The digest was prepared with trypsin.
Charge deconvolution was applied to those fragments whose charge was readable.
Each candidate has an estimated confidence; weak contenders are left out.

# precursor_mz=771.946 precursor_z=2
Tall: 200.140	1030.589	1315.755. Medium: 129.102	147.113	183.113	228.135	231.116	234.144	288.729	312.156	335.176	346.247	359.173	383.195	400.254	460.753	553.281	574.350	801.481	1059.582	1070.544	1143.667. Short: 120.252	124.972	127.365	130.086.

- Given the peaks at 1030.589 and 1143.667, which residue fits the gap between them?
  The residue mass of leucine or isoleucine (L/I) is 113.084, which matches the gap of 113.078.

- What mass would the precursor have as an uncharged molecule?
  Computed: 1541.877 Da. Method: (m/z − 1.00728) × 2.

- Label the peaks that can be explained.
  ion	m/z
y1 +K	147.11
y3 +AK	346.25
y5 +LD	574.35
y7 +QV	801.48
y9 +TQ	1030.59
y10 +L	1143.67
y12 +TA	1315.76
b2 +QV	228.14
y1-H2O	129.10
y1-NH3	130.09
b3-NH3	312.16
b4-NH3	383.20
a2	200.14

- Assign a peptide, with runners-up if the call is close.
    QVTALTQQVLDAKK, 99%

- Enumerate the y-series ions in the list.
  y1, y3, y5, y7, y9, y10 and y12.